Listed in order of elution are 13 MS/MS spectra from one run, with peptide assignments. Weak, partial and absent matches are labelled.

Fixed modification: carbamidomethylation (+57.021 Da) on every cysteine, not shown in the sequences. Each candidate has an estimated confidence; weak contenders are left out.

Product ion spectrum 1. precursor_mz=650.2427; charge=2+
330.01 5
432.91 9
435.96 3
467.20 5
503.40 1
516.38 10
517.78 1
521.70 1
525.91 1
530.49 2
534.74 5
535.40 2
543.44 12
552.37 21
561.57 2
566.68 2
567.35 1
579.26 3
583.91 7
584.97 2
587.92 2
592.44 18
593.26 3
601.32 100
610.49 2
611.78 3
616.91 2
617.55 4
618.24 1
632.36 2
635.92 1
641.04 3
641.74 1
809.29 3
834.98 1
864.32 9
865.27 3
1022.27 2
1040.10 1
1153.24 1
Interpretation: S[Phospho]TS[Phospho]PS[Phospho]PSRLK
Conf.: 90%
Other possibilities: S[Phospho]TS[Phospho]PSPS[Phospho]RLK [5%]
The doubt is over which residue is modified.
Identified fragments under the best match:
330.01 5 unassigned
432.91 9 y7 2+
435.96 3 b3
467.20 5 y8-H3PO4 2+
503.40 1 unassigned
516.38 10 y8 2+
517.78 1 unassigned
521.70 1 unassigned
525.91 1 unassigned
530.49 2 unassigned
534.74 5 unassigned
535.40 2 unassigned
543.44 12 unassigned
552.37 21 unassigned
561.57 2 unassigned
566.68 2 y9 2+
567.35 1 unassigned
579.26 3 unassigned
583.91 7 unassigned
584.97 2 unassigned
587.92 2 unassigned
592.44 18 unassigned
593.26 3 unassigned
601.32 100 precursor-H3PO4 2+
610.49 2 unassigned
611.78 3 unassigned
616.91 2 unassigned
617.55 4 unassigned
618.24 1 unassigned
632.36 2 unassigned
635.92 1 unassigned
641.04 3 unassigned
641.74 1 unassigned
809.29 3 unassigned
834.98 1 unassigned
864.32 9 y7
865.27 3 y7 13C
1022.27 2 unassigned
1040.10 1 unassigned
1153.24 1 unassigned

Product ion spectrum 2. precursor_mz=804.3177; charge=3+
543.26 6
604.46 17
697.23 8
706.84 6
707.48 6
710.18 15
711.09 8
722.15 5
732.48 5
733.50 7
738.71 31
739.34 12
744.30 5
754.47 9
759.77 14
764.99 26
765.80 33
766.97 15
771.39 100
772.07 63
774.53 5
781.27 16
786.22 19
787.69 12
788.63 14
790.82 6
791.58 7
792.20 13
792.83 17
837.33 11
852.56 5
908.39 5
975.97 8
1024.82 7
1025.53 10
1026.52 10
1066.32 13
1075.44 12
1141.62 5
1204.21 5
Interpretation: SS[Phospho]PKEEVAS[Phospho]EPEEAAS[Phospho]PTTPK
Conf.: 55%
Other possibilities: SS[Phospho]PKEEVAS[Phospho]EPEEAASPTT[Phospho]PK [15%]; S[Phospho]SPKEEVAS[Phospho]EPEEAAS[Phospho]PTTPK [10%]
The doubt is over which residue is modified.
Identified fragments under the best match:
543.26 6 y5
604.46 17 y11 2+
697.23 8 unassigned
706.84 6 b12-H2O 2+
707.48 6 unassigned
710.18 15 y6
711.09 8 y6 13C
722.15 5 unassigned
732.48 5 unassigned
733.50 7 unassigned
738.71 31 y14-H3PO4 2+
739.34 12 b7-H3PO4
744.30 5 unassigned
754.47 9 y8-H3PO4
759.77 14 unassigned
764.99 26 unassigned
765.80 33 unassigned
766.97 15 unassigned
771.39 100 unassigned
772.07 63 precursor-H3PO4 3+
774.53 5 unassigned
781.27 16 y7
786.22 19 unassigned
787.69 12 y14 2+
788.63 14 y15-H3PO4 2+
790.82 6 unassigned
791.58 7 unassigned
792.20 13 unassigned
792.83 17 unassigned
837.33 11 b7 or y15 2+
852.56 5 y8
908.39 5 b8
975.97 8 unassigned
1024.82 7 b18-H2O 2+
1025.53 10 unassigned
1026.52 10 unassigned
1066.32 13 unassigned
1075.44 12 b9
1141.62 5 unassigned
1204.21 5 b10

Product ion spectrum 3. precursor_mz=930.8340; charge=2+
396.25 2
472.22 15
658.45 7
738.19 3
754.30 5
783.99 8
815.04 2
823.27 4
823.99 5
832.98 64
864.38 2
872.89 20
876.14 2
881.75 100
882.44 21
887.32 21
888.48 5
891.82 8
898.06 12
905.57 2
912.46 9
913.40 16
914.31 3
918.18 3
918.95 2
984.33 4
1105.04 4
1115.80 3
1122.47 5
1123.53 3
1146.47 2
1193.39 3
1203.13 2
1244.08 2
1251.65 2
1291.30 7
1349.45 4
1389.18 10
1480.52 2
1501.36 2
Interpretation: RGS[Phospho]LEMS[Phospho]S[Phospho]DGEPLSR
Conf.: 90%
Identified fragments:
396.25 2 b4-H3PO4
472.22 15 y4
658.45 7 y6
738.19 3 unassigned
754.30 5 b6
783.99 8 unassigned
815.04 2 unassigned
823.27 4 b7-H3PO4
823.99 5 unassigned
832.98 64 unassigned
864.38 2 unassigned
872.89 20 unassigned
876.14 2 unassigned
881.75 100 precursor-H3PO4 2+
882.44 21 unassigned
887.32 21 unassigned
888.48 5 unassigned
891.82 8 unassigned
898.06 12 unassigned
905.57 2 unassigned
912.46 9 unassigned
913.40 16 unassigned
914.31 3 unassigned
918.18 3 unassigned
918.95 2 unassigned
984.33 4 unassigned
1105.04 4 unassigned
1115.80 3 unassigned
1122.47 5 unassigned
1123.53 3 unassigned
1146.47 2 unassigned
1193.39 3 unassigned
1203.13 2 b9
1244.08 2 unassigned
1251.65 2 unassigned
1291.30 7 b11-H3PO4
1349.45 4 y11-H2O
1389.18 10 b11
1480.52 2 y12
1501.36 2 b13-H3PO4

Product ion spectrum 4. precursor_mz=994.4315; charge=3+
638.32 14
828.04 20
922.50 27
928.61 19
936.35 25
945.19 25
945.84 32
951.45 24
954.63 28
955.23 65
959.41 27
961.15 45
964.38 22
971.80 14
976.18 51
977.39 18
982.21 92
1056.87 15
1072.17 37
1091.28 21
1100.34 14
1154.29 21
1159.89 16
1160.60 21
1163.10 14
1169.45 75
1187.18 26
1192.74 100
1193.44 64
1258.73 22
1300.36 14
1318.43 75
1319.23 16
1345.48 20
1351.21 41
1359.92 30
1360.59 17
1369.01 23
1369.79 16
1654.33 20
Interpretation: TDLTQGDEVIDTTSEAGETS[Phospho]STSETTPK selected as M+1
Conf.: 15%
Other possibilities: TDLTQGDEVIDTTSEAGETSS[Phospho]TSETTPK selected as M+1 [15%]; TDLTQGDEVIDTTS[Phospho]EAGETSSTSETTPK selected as M+1 [5%]; TDLTQGDEVIDTTSEAGETSSTS[Phospho]ETTPK selected as M+1 [5%]
The doubt is over which residue is modified.
Identified fragments under the best match:
638.32 14 unassigned
828.04 20 unassigned
922.50 27 unassigned
928.61 19 unassigned
936.35 25 unassigned
945.19 25 unassigned
945.84 32 y18-H2O 2+
951.45 24 unassigned
954.63 28 unassigned
955.23 65 y18 2+
959.41 27 b9
961.15 45 precursor-H3PO4 3+
964.38 22 unassigned
971.80 14 unassigned
976.18 51 unassigned
977.39 18 unassigned
982.21 92 b19 2+
1056.87 15 b20-H2O 2+
1072.17 37 b10
1091.28 21 unassigned
1100.34 14 b21-H2O 2+ or y10-H2O
1154.29 21 b23-H3PO4 2+
1159.89 16 b22 2+
1160.60 21 unassigned
1163.10 14 unassigned
1169.45 75 unassigned
1187.18 26 b11
1192.74 100 unassigned
1193.44 64 unassigned
1258.73 22 b24-H2O 2+
1300.36 14 unassigned
1318.43 75 b25 2+
1319.23 16 unassigned
1345.48 20 unassigned
1351.21 41 unassigned
1359.92 30 b26-H2O 2+
1360.59 17 unassigned
1369.01 23 b26 2+
1369.79 16 unassigned
1654.33 20 unassigned

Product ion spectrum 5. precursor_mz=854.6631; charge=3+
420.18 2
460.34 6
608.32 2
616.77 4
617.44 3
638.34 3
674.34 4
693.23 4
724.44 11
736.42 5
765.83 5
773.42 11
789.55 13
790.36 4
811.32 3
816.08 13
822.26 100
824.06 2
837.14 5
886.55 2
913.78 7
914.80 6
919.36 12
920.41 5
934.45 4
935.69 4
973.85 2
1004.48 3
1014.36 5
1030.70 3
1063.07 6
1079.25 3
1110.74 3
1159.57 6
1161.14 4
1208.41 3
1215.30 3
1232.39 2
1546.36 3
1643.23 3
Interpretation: LRADS[Phospho]IS[Phospho]EEADS[Phospho]EPESSVLCK
Conf.: 90%
Identified fragments:
420.18 2 y3
460.34 6 y8 2+
608.32 2 unassigned
616.77 4 unassigned
617.44 3 unassigned
638.34 3 b6-H3PO4
674.34 4 b11 2+
693.23 4 y6
724.44 11 unassigned
736.42 5 unassigned
765.83 5 y13 2+
773.42 11 b13-H3PO4 2+
789.55 13 unassigned
790.36 4 unassigned
811.32 3 unassigned
816.08 13 unassigned
822.26 100 unassigned
824.06 2 unassigned
837.14 5 unassigned
886.55 2 b15-H3PO4 2+
913.78 7 y15 2+
914.80 6 unassigned
919.36 12 y8
920.41 5 y8 13C
934.45 4 unassigned
935.69 4 b15 2+
973.85 2 b17-H3PO4 2+
1004.48 3 unassigned
1014.36 5 b8-H2O
1030.70 3 unassigned
1063.07 6 unassigned
1079.25 3 b19-H3PO4 2+
1110.74 3 unassigned
1159.57 6 b20-H3PO4 2+
1161.14 4 unassigned
1208.41 3 b20 2+
1215.30 3 unassigned
1232.39 2 b10
1546.36 3 unassigned
1643.23 3 unassigned

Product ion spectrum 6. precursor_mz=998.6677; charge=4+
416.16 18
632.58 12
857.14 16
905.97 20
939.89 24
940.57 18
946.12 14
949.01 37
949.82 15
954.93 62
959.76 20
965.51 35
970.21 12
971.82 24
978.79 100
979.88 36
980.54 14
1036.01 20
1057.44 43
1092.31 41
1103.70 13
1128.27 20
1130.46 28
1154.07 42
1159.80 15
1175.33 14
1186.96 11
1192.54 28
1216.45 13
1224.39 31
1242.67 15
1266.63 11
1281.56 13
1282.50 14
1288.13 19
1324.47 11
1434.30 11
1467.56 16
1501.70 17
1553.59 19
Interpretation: S[Phospho]PEQPAESDT[Phospho]PSELELSGHGPAAEASGAAGDPADADPATK selected as M+1
Conf.: 15%
Other possibilities: S[Phospho]PEQPAESDTPSELELS[Phospho]GHGPAAEASGAAGDPADADPATK selected as M+1 [10%]; S[Phospho]PEQPAESDTPS[Phospho]ELELSGHGPAAEASGAAGDPADADPATK selected as M+1 [5%]; S[Phospho]PEQPAES[Phospho]DTPSELELSGHGPAAEASGAAGDPADADPATK selected as M+1 [5%]
The doubt is over which residue is modified.
Identified fragments under the best match:
416.16 18 y4
632.58 12 unassigned
857.14 16 unassigned
905.97 20 b8
939.89 24 unassigned
940.57 18 unassigned
946.12 14 unassigned
949.01 37 unassigned
949.82 15 unassigned
954.93 62 unassigned
959.76 20 unassigned
965.51 35 unassigned
970.21 12 unassigned
971.82 24 unassigned
978.79 100 unassigned
979.88 36 unassigned
980.54 14 unassigned
1036.01 20 unassigned
1057.44 43 y11
1092.31 41 unassigned
1103.70 13 unassigned
1128.27 20 y12
1130.46 28 unassigned
1154.07 42 unassigned
1159.80 15 unassigned
1175.33 14 b23-H3PO4 2+
1186.96 11 unassigned
1192.54 28 unassigned
1216.45 13 unassigned
1224.39 31 b23 2+
1242.67 15 unassigned
1266.63 11 unassigned
1281.56 13 unassigned
1282.50 14 unassigned
1288.13 19 unassigned
1324.47 11 b25 2+
1434.30 11 unassigned
1467.56 16 b29 2+
1501.70 17 unassigned
1553.59 19 b31 2+

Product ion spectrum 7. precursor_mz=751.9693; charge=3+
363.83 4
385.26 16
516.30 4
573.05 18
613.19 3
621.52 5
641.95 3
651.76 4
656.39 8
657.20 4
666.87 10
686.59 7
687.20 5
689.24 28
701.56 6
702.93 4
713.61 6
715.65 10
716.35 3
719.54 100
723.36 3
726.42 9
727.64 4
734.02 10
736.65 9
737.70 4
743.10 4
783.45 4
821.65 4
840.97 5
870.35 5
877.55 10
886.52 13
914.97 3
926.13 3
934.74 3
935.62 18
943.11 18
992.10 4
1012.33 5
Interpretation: RSS[Phospho]DSGLCS[Phospho]PPGS[Phospho]PLMLPR
Conf.: 30%
Other possibilities: RS[Phospho]SDSGLCS[Phospho]PPGS[Phospho]PLMLPR [25%]; RSSDS[Phospho]GLCS[Phospho]PPGS[Phospho]PLMLPR [20%]
The doubt is over which residue is modified.
Identified fragments under the best match:
363.83 4 y6 2+
385.26 16 y3
516.30 4 y4
573.05 18 y10 2+
613.19 3 b5
621.52 5 unassigned
641.95 3 unassigned
651.76 4 unassigned
656.39 8 y11 2+
657.20 4 unassigned
666.87 10 unassigned
686.59 7 unassigned
687.20 5 y12-H3PO4 2+
689.24 28 unassigned
701.56 6 unassigned
702.93 4 unassigned
713.61 6 unassigned
715.65 10 b13-H3PO4 2+
716.35 3 unassigned
719.54 100 precursor-H3PO4 3+
723.36 3 unassigned
726.42 9 y6
727.64 4 unassigned
734.02 10 unassigned
736.65 9 y12 2+
737.70 4 unassigned
743.10 4 unassigned
783.45 4 b7
821.65 4 unassigned
840.97 5 unassigned
870.35 5 unassigned
877.55 10 unassigned
886.52 13 b16-H3PO4 2+
914.97 3 unassigned
926.13 3 unassigned
934.74 3 unassigned
935.62 18 b16 2+
943.11 18 b17-H3PO4 2+ or b8
992.10 4 unassigned
1012.33 5 b9-H3PO4

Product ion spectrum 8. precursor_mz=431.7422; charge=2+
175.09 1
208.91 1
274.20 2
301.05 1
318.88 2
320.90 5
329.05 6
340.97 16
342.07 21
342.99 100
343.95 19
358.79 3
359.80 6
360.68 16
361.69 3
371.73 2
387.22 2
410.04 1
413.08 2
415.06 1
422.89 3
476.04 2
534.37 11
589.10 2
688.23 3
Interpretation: [Carbamyl]-GDIFLVR
Conf.: 35%
Identified fragments:
175.09 1 y1
208.91 1 unassigned
274.20 2 unassigned
301.05 1 unassigned
318.88 2 unassigned
320.90 5 unassigned
329.05 6 b3
340.97 16 unassigned
342.07 21 unassigned
342.99 100 unassigned
343.95 19 unassigned
358.79 3 unassigned
359.80 6 unassigned
360.68 16 unassigned
361.69 3 unassigned
371.73 2 unassigned
387.22 2 y3
410.04 1 unassigned
413.08 2 unassigned
415.06 1 unassigned
422.89 3 precursor-H2O 2+
476.04 2 unassigned
534.37 11 y4
589.10 2 b5
688.23 3 b6

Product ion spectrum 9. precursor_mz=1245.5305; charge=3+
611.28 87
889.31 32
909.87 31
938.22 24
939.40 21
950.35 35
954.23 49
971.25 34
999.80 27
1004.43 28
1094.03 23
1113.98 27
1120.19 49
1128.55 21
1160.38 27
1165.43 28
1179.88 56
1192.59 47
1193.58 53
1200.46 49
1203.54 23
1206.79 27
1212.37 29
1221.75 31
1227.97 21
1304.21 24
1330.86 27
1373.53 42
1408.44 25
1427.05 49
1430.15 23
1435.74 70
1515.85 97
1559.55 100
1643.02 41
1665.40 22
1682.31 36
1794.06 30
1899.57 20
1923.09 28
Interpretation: SLNSDVSCPFLESDLAY[Phospho]SDDDTPSVYENGLSQK selected as M+2
Conf.: 25%
Other possibilities: SLNSDVSCPFLESDLAYS[Phospho]DDDTPSVYENGLSQK selected as M+2 [10%]; SLN[Deamidated]SDVSCPFLESDLAYS[Phospho]DDDTPSVYENGLSQK selected as M+1 [10%]; SLNSDVSCPFLESDLAYSDDDT[Phospho]PSVYENGLSQK selected as M+2 [5%]
Identified fragments under the best match:
611.28 87 unassigned
889.31 32 unassigned
909.87 31 unassigned
938.22 24 y8
939.40 21 unassigned
950.35 35 unassigned
954.23 49 unassigned
971.25 34 unassigned
999.80 27 y17 2+
1004.43 28 unassigned
1094.03 23 unassigned
1113.98 27 unassigned
1120.19 49 unassigned
1128.55 21 unassigned
1160.38 27 unassigned
1165.43 28 unassigned
1179.88 56 unassigned
1192.59 47 y21 2+
1193.58 53 unassigned
1200.46 49 unassigned
1203.54 23 b11-NH3 or y11-H2O
1206.79 27 unassigned
1212.37 29 unassigned
1221.75 31 y11
1227.97 21 unassigned
1304.21 24 unassigned
1330.86 27 unassigned
1373.53 42 unassigned
1408.44 25 unassigned
1427.05 49 unassigned
1430.15 23 unassigned
1435.74 70 y25 2+
1515.85 97 y26 2+
1559.55 100 y27 2+
1643.02 41 unassigned
1665.40 22 unassigned
1682.31 36 unassigned
1794.06 30 b32 2+
1899.57 20 unassigned
1923.09 28 unassigned

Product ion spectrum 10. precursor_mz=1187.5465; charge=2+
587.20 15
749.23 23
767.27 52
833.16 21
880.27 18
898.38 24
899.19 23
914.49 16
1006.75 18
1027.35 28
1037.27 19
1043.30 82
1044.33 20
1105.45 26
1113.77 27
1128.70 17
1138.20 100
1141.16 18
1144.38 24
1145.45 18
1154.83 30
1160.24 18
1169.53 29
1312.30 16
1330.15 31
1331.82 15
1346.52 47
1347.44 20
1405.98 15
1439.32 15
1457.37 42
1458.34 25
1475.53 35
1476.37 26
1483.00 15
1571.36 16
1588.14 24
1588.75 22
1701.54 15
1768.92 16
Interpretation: TLQDLTLIESDTPLMDSGS[Phospho]EK selected as M+1
Conf.: 50%
Other possibilities: TLQDLTLIESDTPLMDS[Phospho]GSEK selected as M+1 [35%]
The doubt is over which residue is modified.
Identified fragments under the best match:
587.20 15 y5
749.23 23 unassigned
767.27 52 b7-H2O
833.16 21 y7
880.27 18 b8-H2O
898.38 24 b8
899.19 23 unassigned
914.49 16 unassigned
1006.75 18 unassigned
1027.35 28 b9
1037.27 19 unassigned
1043.30 82 y9
1044.33 20 y9 13C
1105.45 26 unassigned
1113.77 27 unassigned
1128.70 17 unassigned
1138.20 100 precursor-H3PO4 2+
1141.16 18 unassigned
1144.38 24 y10
1145.45 18 y10 13C
1154.83 30 unassigned
1160.24 18 unassigned
1169.53 29 unassigned
1312.30 16 unassigned
1330.15 31 unassigned
1331.82 15 unassigned
1346.52 47 y12
1347.44 20 y12 13C
1405.98 15 unassigned
1439.32 15 unassigned
1457.37 42 unassigned
1458.34 25 unassigned
1475.53 35 y13
1476.37 26 y13 13C
1483.00 15 unassigned
1571.36 16 unassigned
1588.14 24 unassigned
1588.75 22 y14
1701.54 15 y15
1768.92 16 b16-H2O

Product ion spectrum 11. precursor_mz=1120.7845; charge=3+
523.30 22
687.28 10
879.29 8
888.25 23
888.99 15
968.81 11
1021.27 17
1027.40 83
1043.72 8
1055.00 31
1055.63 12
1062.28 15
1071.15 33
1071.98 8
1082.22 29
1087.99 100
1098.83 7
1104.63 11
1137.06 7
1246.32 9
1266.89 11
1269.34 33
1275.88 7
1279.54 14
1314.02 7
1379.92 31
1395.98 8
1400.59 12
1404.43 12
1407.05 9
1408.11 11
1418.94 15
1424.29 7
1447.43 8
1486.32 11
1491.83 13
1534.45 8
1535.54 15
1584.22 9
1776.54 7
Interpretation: S[Phospho]LPGS[Phospho]PEFLHQ[Deamidated]ACPFMGCEESLSDGPPPR
Conf.: 75%
Other possibilities: S[Phospho]LPGS[Phospho]PEFLHQACPFMGCEESLSDGPPPR selected as M+1 [5%]
Deamidation and a 13C precursor both add about 1 Da.
Identified fragments under the best match:
523.30 22 y5
687.28 10 unassigned
879.29 8 y16-H2O 2+
888.25 23 y16 2+ or y23 3+
888.99 15 unassigned
968.81 11 y17 2+
1021.27 17 unassigned
1027.40 83 y27 3+
1043.72 8 unassigned
1055.00 31 unassigned
1055.63 12 unassigned
1062.28 15 unassigned
1071.15 33 unassigned
1071.98 8 unassigned
1082.22 29 unassigned
1087.99 100 precursor-H3PO4 3+
1098.83 7 unassigned
1104.63 11 unassigned
1137.06 7 y20 2+
1246.32 9 unassigned
1266.89 11 y22 2+
1269.34 33 b22-H3PO4 2+
1275.88 7 unassigned
1279.54 14 unassigned
1314.02 7 unassigned
1379.92 31 y24 2+
1395.98 8 unassigned
1400.59 12 y13
1404.43 12 unassigned
1407.05 9 unassigned
1408.11 11 unassigned
1418.94 15 unassigned
1424.29 7 unassigned
1447.43 8 b26-H3PO4 2+
1486.32 11 unassigned
1491.83 13 y27-H3PO4 2+ or y26 2+
1534.45 8 unassigned
1535.54 15 unassigned
1584.22 9 unassigned
1776.54 7 unassigned

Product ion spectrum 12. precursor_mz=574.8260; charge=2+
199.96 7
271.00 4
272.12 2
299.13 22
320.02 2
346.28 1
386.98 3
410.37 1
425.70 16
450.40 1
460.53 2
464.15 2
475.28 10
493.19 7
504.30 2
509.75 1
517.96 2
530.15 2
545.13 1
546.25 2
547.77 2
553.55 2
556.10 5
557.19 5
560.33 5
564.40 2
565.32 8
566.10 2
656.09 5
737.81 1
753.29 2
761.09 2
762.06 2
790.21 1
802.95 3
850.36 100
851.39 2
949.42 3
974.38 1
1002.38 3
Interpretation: [Carbamyl]-GVVPFIFQAK
Conf.: 75%
Identified fragments:
199.96 7 b2
271.00 4 a3
272.12 2 unassigned
299.13 22 b3
320.02 2 unassigned
346.28 1 unassigned
386.98 3 unassigned
410.37 1 unassigned
425.70 16 y7 2+
450.40 1 unassigned
460.53 2 unassigned
464.15 2 unassigned
475.28 10 y8 2+
493.19 7 y4
504.30 2 unassigned
509.75 1 unassigned
517.96 2 unassigned
530.15 2 unassigned
545.13 1 unassigned
546.25 2 unassigned
547.77 2 unassigned
553.55 2 unassigned
556.10 5 unassigned
557.19 5 unassigned
560.33 5 unassigned
564.40 2 unassigned
565.32 8 precursor-H2O 2+
566.10 2 unassigned
656.09 5 unassigned
737.81 1 unassigned
753.29 2 unassigned
761.09 2 unassigned
762.06 2 unassigned
790.21 1 unassigned
802.95 3 unassigned
850.36 100 y7
851.39 2 y7 13C
949.42 3 y8
974.38 1 unassigned
1002.38 3 b9

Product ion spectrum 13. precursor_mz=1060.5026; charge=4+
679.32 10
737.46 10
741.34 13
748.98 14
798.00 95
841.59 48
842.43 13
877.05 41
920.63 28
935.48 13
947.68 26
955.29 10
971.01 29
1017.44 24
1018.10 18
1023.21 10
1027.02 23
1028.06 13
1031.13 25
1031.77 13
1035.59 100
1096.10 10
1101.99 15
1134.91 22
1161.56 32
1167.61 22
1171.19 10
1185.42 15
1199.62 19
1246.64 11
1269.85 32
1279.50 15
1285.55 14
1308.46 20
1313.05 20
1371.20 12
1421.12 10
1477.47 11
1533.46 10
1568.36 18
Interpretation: LAEAPSPAPTPS[Phospho]PTPLEDFGLQTSASPGRLS[Phospho]PDFVEELR selected as M+2
Conf.: 45%
Other possibilities: LAEAPSPAPTPSPT[Phospho]PLEDFGLQTSASPGRLS[Phospho]PDFVEELR selected as M+2 [25%]; LAEAPSPAPT[Phospho]PSPTPLEDFGLQTSASPGRLS[Phospho]PDFVEELR selected as M+2 [10%]; LAEAPS[Phospho]PAPTPSPTPLEDFGLQTSASPGRLS[Phospho]PDFVEELR selected as M+2 [5%]
The doubt is over which residue is modified.
Identified fragments under the best match:
679.32 10 unassigned
737.46 10 b8
741.34 13 unassigned
748.98 14 unassigned
798.00 95 y13 2+
841.59 48 y14 2+
842.43 13 unassigned
877.05 41 y15 2+
920.63 28 y16 2+
935.48 13 b10
947.68 26 y25 3+
955.29 10 unassigned
971.01 29 y17 2+
1017.44 24 unassigned
1018.10 18 unassigned
1023.21 10 unassigned
1027.02 23 unassigned
1028.06 13 unassigned
1031.13 25 unassigned
1031.77 13 unassigned
1035.59 100 precursor-H3PO4 4+
1096.10 10 unassigned
1101.99 15 unassigned
1134.91 22 unassigned
1161.56 32 unassigned
1167.61 22 y31 3+
1171.19 10 unassigned
1185.42 15 unassigned
1199.62 19 b12 or b23 2+
1246.64 11 unassigned
1269.85 32 b25-H2O 2+
1279.50 15 unassigned
1285.55 14 unassigned
1308.46 20 unassigned
1313.05 20 unassigned
1371.20 12 unassigned
1421.12 10 y25 2+
1477.47 11 b29 2+
1533.46 10 unassigned
1568.36 18 b31-H3PO4 2+

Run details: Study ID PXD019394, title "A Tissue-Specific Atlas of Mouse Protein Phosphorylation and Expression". The specimen is from Mus musculus. Cleaved with trypsin. Precursors were fragmented using CID; instrument: LTQ Orbitrap. Fragments were measured at unit resolution, so match them within 0.5 m/z.